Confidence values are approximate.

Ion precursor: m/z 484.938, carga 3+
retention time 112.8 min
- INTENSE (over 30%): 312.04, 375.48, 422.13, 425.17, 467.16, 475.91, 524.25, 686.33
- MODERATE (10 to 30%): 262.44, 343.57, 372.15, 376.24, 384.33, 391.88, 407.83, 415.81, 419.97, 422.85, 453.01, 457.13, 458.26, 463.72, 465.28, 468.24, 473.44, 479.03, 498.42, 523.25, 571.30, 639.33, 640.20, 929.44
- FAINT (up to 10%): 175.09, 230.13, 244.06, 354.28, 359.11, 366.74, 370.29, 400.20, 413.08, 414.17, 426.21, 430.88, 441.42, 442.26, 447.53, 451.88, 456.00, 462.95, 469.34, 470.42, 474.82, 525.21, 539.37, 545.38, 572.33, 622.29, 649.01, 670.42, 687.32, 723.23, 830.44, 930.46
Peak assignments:
- 175.09: y1
- 312.04: y2
- 425.17: y3
- 524.25: y4
- 639.33: y5
- 384.33: y6^2
- 498.42: y8^2
- 458.26: b2
- 686.33: b4
- 407.83: b5^2
- 929.44: b6
- 465.28: b6^2
- 622.29: y5-NH3
- 571.30: b3 or b8^2
- 479.03: parent-H2O^3
- 426.21: y3 iso1
- 525.21: y4 iso1
- 687.32: b4 iso1
- 930.46: b6 iso1
Candidate peptides:
  (tmt)-IDIDQDVLHR, probability 99%
Modified residues: a TMT 6/10/11-plex tag on the N-terminus
Theoretical neutral mass: 1451.7935 Da
Share of listed intensity explained: 37%
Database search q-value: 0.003
Source protein: CD109 antigen (Cd109, Q8R422)
Position in protein: 1005-1014
Protein's organism: Mus musculus
Observed mass: 1451.792 Da
Stretches of unproven order: I1-D2, I3-D4

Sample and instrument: The sample was sourced from Mus musculus. Protease: trypsin. Acquisition details: instrument Orbitrap Fusion Lumos, fragmentation CID. Fragment m/z values are accurate only to about 0.5.